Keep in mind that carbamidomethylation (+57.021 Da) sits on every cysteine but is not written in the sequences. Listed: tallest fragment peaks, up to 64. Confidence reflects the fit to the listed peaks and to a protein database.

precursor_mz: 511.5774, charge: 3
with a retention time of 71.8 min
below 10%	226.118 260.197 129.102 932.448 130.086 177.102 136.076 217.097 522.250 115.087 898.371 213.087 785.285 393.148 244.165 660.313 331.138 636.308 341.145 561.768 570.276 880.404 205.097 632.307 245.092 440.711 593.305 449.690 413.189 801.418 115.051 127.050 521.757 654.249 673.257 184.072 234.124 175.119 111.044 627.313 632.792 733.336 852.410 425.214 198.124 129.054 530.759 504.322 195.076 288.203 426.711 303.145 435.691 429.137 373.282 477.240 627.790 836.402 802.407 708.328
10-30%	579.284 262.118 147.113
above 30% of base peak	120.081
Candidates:
1. GGFNPQMCHMIIK (firm)
Elemental formula: C66H105N19O17S3; Calculated mass: 1531.7098 Da; Error: +0.4 ppm; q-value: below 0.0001; From protein: Uncharacterized protein (NEMVEDRAFT_v1g236715, A7RX67); Residues: 273-285; Taxon: Nematostella vectensis; Residues the ladder does not order: C8-H9
What each peak is: 120.081 = immonium F | 579.284 = y9^2 | 262.118 = b3 | 147.113 = y1 | 226.118 = int. PQ | 260.197 = y2 | 129.102 = y1-H2O | 932.448 = y7 | 130.086 = y1-NH3 | 177.102 = int. GF-CO | 522.250 = y8-NH3^2 | 785.285 = int. PQMCHM | 636.308 = y10^2 | 205.097 = int. GF | 801.418 = y6 | 115.051 = b2 | 654.249 = int. PQMCH | 234.124 = a3 | 198.124 = int. PQ-CO | 530.759 = y8^2 | 504.322 = y4 | 429.137 = int. MCH | 373.282 = y3 | 627.790 = y10-NH3^2

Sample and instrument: The sample originates from Nematostella vectensis. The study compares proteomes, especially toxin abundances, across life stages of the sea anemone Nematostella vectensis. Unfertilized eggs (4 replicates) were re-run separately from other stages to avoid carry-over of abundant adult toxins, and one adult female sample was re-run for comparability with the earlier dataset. Protease for the digest: trypsin. Acquisition: HCD on Q Exactive.